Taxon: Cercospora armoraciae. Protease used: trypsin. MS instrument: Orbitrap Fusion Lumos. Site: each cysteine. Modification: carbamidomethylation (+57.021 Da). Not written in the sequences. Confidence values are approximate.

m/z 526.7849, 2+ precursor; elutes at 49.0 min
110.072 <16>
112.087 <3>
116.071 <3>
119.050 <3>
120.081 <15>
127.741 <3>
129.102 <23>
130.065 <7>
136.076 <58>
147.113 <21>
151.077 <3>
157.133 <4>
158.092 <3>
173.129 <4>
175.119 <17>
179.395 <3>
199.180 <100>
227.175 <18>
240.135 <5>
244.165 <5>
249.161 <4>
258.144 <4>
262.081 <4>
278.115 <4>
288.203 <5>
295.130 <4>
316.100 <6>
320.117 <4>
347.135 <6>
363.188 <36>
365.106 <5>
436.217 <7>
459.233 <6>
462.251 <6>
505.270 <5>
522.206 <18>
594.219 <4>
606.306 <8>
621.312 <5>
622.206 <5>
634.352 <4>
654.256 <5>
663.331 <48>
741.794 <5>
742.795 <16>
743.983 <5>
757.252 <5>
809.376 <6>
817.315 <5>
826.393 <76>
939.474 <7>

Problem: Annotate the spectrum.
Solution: 147.113 (y1 +K), 363.188 (y3 +SE), 462.251 (y4 +V), 606.306 (y6 +GS), 663.331 (y7 +G), 826.393 (y8 +Y), 939.474 (y9 +I), 227.175 (b2 +II), 129.102 (y1-H2O), 258.144 (y2-H2O), 199.180 (a2), 278.115 (internal YGG), 136.076 (imm. Y)

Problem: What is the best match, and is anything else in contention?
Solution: IIYGGSVSEK
Chance of being right: 99%

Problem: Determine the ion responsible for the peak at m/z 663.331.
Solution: It is y7 at m/z 663.331: the last 7 residues (GGSVSEK), charge 1+.

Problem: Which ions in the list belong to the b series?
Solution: b2.

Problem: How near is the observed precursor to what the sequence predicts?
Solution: The calculated m/z equals 526.7848; accordingly, the error equals +0.3 ppm.